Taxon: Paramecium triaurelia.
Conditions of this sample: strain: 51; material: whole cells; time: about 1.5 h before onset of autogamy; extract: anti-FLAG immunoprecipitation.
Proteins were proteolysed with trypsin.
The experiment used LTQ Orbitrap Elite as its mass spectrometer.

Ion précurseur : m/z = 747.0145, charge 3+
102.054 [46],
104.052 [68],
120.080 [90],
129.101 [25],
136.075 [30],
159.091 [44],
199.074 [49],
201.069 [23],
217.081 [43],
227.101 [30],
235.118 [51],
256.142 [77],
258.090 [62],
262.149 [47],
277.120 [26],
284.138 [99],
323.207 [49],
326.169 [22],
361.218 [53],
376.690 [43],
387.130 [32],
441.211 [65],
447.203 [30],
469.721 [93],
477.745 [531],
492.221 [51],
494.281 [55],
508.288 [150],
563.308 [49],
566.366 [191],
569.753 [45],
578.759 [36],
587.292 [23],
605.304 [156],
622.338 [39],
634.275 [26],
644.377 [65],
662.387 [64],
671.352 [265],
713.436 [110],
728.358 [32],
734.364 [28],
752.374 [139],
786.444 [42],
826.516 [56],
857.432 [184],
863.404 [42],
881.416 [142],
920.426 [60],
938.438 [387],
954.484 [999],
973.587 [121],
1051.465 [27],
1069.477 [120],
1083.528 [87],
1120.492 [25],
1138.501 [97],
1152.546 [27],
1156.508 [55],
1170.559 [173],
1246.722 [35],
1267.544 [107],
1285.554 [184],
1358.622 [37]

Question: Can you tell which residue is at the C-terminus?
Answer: Residue: arginine (R).

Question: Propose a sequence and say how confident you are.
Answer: {"HPEQLFEGMSEPWYFVSR": 0.99}

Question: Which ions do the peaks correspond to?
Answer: 262.15 = y_2; 361.22 = y_3; 508.29 = y_4; 671.35 = y_5; 857.43 = y_6; 954.48 = y_7; 477.75 = y_7 2+; 1083.53 = y_8; 1170.56 = y_9; 1358.62 = y_11; 235.12 = b_2; 492.22 = b_4; 605.30 = b_5; 752.37 = b_6; 376.69 = b_6 2+; 881.42 = b_7; 441.21 = b_7 2+; 938.44 = b_8; 469.72 = b_8 2+; 1069.48 = b_9; 1156.51 = b_10; 578.76 = b_10 2+; 1285.55 = b_11; 1152.55 = y_9-H2O; 587.29 = b_5-H2O; 734.36 = b_6-H2O; 863.40 = b_7-H2O; 920.43 = b_8-H2O; 1051.47 = b_9-H2O; 1138.50 = b_10-H2O; 569.75 = b_10-H2O 2+; 1267.54 = b_11-H2O; 634.28 = b_11-H2O 2+; 217.08 = int SE; 227.10 = int PE; 277.12 = int FE; 284.14 = int PW; 447.20 = int PWY; 102.05 = imm(E); 104.05 = imm(M); 120.08 = imm(F); 136.08 = imm(Y); 159.09 = imm(W)

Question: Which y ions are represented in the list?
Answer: y2, y3, y4, y5, y6, y7, y8, y9 and y11.

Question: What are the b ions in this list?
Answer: b2, b4, b5, b6, b7, b8, b9, b10 and b11.

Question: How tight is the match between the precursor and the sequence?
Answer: Compared with the calculated m/z (747.0141), the error amounts to +0.6 ppm.

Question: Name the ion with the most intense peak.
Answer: Peak at m/z 954.484, assigned y_7: the last 7 residues (PWYFVSR), charge 1+.